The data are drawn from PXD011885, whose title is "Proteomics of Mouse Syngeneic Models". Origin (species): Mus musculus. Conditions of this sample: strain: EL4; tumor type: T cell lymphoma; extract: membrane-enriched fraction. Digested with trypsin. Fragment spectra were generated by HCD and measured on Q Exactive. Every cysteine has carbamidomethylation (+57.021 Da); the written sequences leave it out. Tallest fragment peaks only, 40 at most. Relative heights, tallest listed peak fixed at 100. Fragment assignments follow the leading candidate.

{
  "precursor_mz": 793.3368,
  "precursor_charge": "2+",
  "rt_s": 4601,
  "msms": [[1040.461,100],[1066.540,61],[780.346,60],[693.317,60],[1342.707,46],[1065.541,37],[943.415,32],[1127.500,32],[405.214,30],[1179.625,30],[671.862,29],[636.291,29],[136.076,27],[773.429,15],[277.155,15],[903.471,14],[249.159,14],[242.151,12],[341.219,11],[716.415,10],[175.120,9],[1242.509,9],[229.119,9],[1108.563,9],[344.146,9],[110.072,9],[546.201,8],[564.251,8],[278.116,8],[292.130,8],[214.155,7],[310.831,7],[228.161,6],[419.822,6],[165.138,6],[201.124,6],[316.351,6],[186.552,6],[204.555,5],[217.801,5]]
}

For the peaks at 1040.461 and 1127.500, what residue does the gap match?
With a residue mass of 87.032, serine (S) matches the gap of 87.039.

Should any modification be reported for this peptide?
The answer is no.

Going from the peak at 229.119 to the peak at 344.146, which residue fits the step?
The spacing of 115.027 matches aspartate (D), whose residue mass is 115.027.

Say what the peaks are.
136.08 → immonium Y
175.12 → y1
201.12 → a2
229.12 → b2
344.15 → b3
546.20 → b5
564.25 → y10(2+)
636.29 → y5
693.32 → y6
780.35 → y7
943.42 → y8
1040.46 → y9
1127.50 → y10
1242.51 → y11

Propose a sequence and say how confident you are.
LDDDSPYSGPFCGR (confident, 99%)

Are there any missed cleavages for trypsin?
Zero missed sites.

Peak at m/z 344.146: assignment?
That peak, m/z 344.146, is b3: the first 3 residues (LDD), charge 1+.

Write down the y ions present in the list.
y1, y5, y6, y7, y8, y9, y10 and y11.

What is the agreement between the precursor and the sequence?
The expected m/z is 793.3330, making the error +4.8 ppm.